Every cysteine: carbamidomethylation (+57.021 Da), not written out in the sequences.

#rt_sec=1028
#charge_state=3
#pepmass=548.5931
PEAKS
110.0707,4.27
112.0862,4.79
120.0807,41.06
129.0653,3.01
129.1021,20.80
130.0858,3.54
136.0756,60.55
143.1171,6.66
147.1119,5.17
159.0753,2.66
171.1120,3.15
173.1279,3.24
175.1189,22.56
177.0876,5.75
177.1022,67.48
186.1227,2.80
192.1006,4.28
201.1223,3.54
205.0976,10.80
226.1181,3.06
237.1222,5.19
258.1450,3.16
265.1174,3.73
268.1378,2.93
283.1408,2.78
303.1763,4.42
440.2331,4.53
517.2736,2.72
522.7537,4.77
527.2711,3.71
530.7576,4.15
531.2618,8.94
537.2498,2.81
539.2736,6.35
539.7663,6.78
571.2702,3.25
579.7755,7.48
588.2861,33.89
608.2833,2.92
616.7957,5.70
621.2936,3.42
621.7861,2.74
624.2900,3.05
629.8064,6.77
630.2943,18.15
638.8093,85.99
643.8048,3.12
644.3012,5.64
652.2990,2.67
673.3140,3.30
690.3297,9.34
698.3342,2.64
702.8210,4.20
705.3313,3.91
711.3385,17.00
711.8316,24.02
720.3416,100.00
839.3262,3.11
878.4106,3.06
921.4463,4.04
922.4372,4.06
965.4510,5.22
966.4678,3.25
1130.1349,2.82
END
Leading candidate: GFYTNSQRYSHQR - 0.99
Modifications: none; Molecular formula: C71H102N24O22; Calculated mass: 1642.7601 Da; Matched intensity: 76%; Cleavages seen: 9 of 12; Stretches of unproven order: G1-F2, S6-R8
Fragment assignments: 175.1189 (y1); 303.1763 (y2); 440.2331 (y3); 527.2711 (y4); 690.3297 (y5); 531.2618 (y8(2+)); 588.2861 (y9(2+)); 638.8093 (y10(2+)); 720.3416 (y11(2+)); 205.0976 (b2); 522.7537 (y8-NH3(2+)); 579.7755 (y9-NH3(2+)); 629.8064 (y10-H2O(2+)); 630.2943 (y10-NH3(2+)); 711.3385 (y11-H2O(2+)); 711.8316 (y11-NH3(2+)); 177.1022 (a2); 237.1222 (int(YT-CO)); 265.1174 (int(YT)); 110.0707 (immonium H); 112.0862 (immonium R-NH3); 120.0807 (immonium F); 136.0756 (immonium Y)

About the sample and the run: The sample: run type: standard. Fragmented using HCD. Sample: chemically synthesised peptides.